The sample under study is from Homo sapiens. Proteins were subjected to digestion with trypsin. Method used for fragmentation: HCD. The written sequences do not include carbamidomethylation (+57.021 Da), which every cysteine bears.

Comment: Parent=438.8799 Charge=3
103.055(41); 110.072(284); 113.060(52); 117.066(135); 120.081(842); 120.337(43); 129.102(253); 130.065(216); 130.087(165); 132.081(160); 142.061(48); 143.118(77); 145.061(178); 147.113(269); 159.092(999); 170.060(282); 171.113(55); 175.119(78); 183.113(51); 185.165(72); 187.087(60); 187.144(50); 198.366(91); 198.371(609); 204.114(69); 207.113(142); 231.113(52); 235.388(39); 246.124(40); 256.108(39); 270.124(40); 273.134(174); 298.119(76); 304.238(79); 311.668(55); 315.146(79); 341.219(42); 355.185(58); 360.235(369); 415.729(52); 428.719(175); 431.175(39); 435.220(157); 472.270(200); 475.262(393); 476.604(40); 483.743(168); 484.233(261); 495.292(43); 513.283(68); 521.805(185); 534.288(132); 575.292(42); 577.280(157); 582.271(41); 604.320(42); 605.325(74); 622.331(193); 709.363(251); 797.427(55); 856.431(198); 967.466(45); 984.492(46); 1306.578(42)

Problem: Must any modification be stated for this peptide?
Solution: Negative.

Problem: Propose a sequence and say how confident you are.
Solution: GSWQFSFDGRK
Confidence: very high, 99%
Not ruled out: none

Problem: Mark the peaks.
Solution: y_1 +K at 147.113, y_3 +GR at 360.235, y_4 +D at 475.262, y_5 +F at 622.331, y_5^2+ at 311.668, y_6 +S at 709.363, y_6^2+ at 355.185, y_7 +F at 856.431, y_7^2+ at 428.719, y_8 +Q at 984.492, b_2 +GS at 145.061, y_1-H2O at 129.102, y_1-NH3 at 130.087, y_5-H2O at 604.320, y_8-NH3 at 967.466, y_8-H2O^2+ at 483.743, y_8-NH3^2+ at 484.233, y_9-NH3^2+ at 577.280, a_2 at 117.066, internal WQ at 315.146, imm(F) at 120.081, imm(W) at 159.092

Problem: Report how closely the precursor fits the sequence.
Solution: Calculated m/z: 438.8790; error: +2.0 ppm.

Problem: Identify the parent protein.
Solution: UL16-binding protein 3 (ULBP3, Q9BZM4), residues 138 to 148.

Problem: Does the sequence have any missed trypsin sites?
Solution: missed=1; after R10.